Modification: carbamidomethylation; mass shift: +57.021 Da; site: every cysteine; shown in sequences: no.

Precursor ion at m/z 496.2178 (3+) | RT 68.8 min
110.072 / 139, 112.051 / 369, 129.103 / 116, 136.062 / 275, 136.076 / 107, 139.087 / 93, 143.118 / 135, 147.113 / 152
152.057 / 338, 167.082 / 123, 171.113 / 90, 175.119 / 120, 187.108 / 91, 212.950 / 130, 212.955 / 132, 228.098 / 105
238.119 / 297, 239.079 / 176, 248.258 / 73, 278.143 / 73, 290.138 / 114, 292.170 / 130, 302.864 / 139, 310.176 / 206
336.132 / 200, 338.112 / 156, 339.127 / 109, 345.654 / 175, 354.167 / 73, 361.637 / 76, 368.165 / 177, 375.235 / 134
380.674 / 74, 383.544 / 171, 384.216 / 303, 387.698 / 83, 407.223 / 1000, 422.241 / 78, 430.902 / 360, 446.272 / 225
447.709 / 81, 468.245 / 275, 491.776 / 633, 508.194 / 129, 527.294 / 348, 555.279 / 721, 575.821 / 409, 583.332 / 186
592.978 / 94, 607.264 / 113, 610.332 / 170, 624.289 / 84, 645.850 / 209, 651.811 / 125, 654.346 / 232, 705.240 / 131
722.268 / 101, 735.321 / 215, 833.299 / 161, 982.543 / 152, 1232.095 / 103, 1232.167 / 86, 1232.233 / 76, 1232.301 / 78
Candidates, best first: {"S[+79.9663]WHDVQVSSAYK": "99%"}
Modified residues: phosphorylation on S1
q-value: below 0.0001
Observed mass: 1485.632 Da
Stretches of unproven order: S1-V5, S9-A10
Peak identities:
- 110.072: H immonium
- 129.103: y1-H2O
- 136.076: Y immonium
- 147.113: y1
- 278.143: y5^2
- 310.176: y2
- 368.165: b6-H3PO4^2
- 468.245: y4
- 508.194: b4-H3PO4
- 555.279: y5
- 607.264: b5-H3PO4
- 651.811: y11-NH3^2
- 654.346: y6
- 705.240: b5
- 735.321: b6-H3PO4
- 833.299: b6

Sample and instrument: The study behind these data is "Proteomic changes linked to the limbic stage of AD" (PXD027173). The sample originates from Homo sapiens. Recorded for this sample: material: brain tissue, entorhinal cortex; clinical group: Alzheimer's disease (Braak stage III-IV); extract: Fe(III)-IMAC phosphopeptide enrichment. The proteins were cleaved with trypsin. Peptides were fragmented with HCD and the spectra were recorded on Q Exactive HF.